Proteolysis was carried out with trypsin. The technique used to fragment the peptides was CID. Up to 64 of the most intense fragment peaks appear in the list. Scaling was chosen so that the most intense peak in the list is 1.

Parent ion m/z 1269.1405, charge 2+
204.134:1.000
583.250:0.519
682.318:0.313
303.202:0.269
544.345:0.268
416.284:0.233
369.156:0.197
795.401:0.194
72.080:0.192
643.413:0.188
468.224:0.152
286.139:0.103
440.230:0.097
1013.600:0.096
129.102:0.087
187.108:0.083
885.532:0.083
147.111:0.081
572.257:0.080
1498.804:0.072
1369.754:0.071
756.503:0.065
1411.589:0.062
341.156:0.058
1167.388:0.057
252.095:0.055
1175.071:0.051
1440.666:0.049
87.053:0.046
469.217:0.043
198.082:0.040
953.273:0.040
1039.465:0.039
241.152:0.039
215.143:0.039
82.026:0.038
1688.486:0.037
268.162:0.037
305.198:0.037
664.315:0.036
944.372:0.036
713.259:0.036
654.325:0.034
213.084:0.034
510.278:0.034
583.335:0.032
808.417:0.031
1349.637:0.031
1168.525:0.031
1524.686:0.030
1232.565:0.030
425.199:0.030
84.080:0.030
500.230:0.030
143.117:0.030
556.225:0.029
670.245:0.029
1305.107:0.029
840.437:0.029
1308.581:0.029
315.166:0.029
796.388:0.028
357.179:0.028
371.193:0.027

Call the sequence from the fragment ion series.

The neutral mass of the precursor (m/z 1269.1405, 2+) is 2536.266 Da.

y ions read from the C-terminal end; the starting point is water plus a proton (19.018):
y1 147.111: +128.093 = K
y2 204.134: +57.023 = G
y3 303.202: +99.068 = V
y4 416.284: +113.082 = L/I
y5 544.345: +128.061 = Q
y6 643.413: +99.068 = V
y7 756.503: +113.090 = L/I
y8 885.532: +129.029 = E
y9 1013.600: +128.068 = Q
y? 1369.754: +356.154 = a stretch that the mass alone does not identify
y? 1498.804: +129.050 = E
From: last y ion; to: whole peptide (MH+); difference: 1038.47 = a stretch that the mass alone does not identify

Starting from a proton (1.007), the b series reads from the N-terminus:
b? 369.156: +368.149 = a stretch that the mass alone does not identify
b? 468.224: +99.068 = V
b? 583.250: +115.026 = D
b? 682.318: +99.068 = V
b? 795.401: +113.083 = L/I
b? 1039.465: +244.064 = a gap, perhaps D + E
b? 1168.525: +129.060 = E
b? 1524.686: +356.161 = a stretch that the mass alone does not identify

The steps fix {368.149}VDVL{244.064}E{356.161}QELVQLVGK, where a mass stands for residues that they leave open. Mass does not tell L from I, so L stands for either.

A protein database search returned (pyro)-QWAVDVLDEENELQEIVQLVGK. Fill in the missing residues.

(pyro)-QWA weighs 368.148, for the gap of 368.149.
DE weighs 244.070, for the gap of 244.064.
NEL weighs 356.170, for the gap of 356.161.
Its calculated mass is 2536.270 Da, and the precursor gives 2536.266.

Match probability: 0.99
Assignments:
y_1 147.111
y_2 204.134
y_3 303.202
y_4 416.284
y_5 544.345
y_6 643.413
y_7 756.503
y_8 885.532
y_9 1013.600
y_12 1369.754
y_13 1498.804
b_3 369.156
b_4 468.224
b_5 583.250
b_6 682.318
b_7 795.401
b_9 1039.465
b_10 1168.525
b_12 1411.589
b_13 1524.686
y_1-H2O 129.102
y_2-NH3 187.108
b_6-H2O 664.315
a_3 341.156
a_4 440.230
a_6 654.325
internal AVD 286.139
internal NEL 357.179
internal ELQ 371.193
internal ELQE 500.230
imm V 72.080
imm K-NH3 84.080